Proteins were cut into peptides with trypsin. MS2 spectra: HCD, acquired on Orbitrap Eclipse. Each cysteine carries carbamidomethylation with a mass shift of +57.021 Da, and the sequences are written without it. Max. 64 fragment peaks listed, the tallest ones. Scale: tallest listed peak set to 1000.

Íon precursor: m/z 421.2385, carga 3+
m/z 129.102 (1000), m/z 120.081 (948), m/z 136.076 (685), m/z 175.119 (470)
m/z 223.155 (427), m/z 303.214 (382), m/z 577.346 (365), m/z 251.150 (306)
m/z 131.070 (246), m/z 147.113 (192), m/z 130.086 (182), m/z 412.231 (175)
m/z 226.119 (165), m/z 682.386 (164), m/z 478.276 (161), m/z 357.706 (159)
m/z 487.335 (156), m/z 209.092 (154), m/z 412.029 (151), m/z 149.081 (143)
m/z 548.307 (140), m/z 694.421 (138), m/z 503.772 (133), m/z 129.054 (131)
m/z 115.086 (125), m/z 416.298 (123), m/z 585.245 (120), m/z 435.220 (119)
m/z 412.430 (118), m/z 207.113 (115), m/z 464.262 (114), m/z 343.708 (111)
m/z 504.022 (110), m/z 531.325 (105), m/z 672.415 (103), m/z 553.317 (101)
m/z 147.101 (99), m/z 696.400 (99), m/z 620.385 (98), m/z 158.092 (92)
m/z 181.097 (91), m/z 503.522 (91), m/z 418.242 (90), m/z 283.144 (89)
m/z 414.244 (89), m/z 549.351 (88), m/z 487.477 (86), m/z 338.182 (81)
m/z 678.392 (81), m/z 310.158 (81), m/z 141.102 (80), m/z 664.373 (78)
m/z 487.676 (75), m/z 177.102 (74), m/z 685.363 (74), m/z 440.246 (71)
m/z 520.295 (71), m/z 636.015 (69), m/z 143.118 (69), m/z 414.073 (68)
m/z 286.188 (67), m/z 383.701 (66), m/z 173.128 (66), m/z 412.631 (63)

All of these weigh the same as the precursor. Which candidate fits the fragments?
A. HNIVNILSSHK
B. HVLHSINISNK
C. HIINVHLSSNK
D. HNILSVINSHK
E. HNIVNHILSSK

C, sequence HIINVHLSSNK. How many b and y ions does each candidate match? 2 for A, 1 for B, 9 for C, 3 for D and 2 for E.

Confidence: firm
Peak labels: 129.10 = y1-H2O+; 130.09 = y1-NH3+; 147.11 = y1+; 223.16 = a2+; 251.15 = b2+; 338.18 = HLS internal; 357.71 = b6++; 414.24 = b7++; 435.22 = y4+; 464.26 = INVH internal; 478.28 = b4+; 548.31 = y5+; 549.35 = a5+; 577.35 = b5+; 685.36 = y6+; 696.40 = b6-H2O+